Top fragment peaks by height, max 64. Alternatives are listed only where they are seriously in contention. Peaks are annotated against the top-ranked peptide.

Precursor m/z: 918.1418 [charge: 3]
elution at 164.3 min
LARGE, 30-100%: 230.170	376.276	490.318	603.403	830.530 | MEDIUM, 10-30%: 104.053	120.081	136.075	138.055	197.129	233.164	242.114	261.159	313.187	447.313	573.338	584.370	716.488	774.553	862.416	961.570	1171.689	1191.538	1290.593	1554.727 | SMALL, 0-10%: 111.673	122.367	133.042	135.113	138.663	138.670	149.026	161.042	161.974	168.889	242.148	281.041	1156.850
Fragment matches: imm. M 104.05, imm. F 120.08, whole tag 230.17, a2+ 233.16, int(QL) 242.15, b2+ 261.16, int(AQL) 313.19, y1+ 376.28, y2+ 490.32, b5+ 573.34, y3+ 603.40, y4+ 716.49, y5+ 830.53, y6+ 961.57, b11+ 1191.54, b12+ 1290.59
First choice: LFAQLAGDDMEVSATELMNILNK(+229.16) - high
Modified residues: a TMT 6/10/11-plex tag on K23; Formula: C117[13C]4H199N28[15N]O39S2; Monoisotopic mass: 2751.4026 Da; Precursor mass error: +0.4 ppm; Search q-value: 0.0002; Protein match: EF-hand domain-containing protein (PCYOX1, A0ABI7ZTT2)

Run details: The origin of the sample is Felis catus. Experimental condition: material: kidney medulla. The proteins had been digested by trypsin. MS used: Orbitrap Fusion Lumos.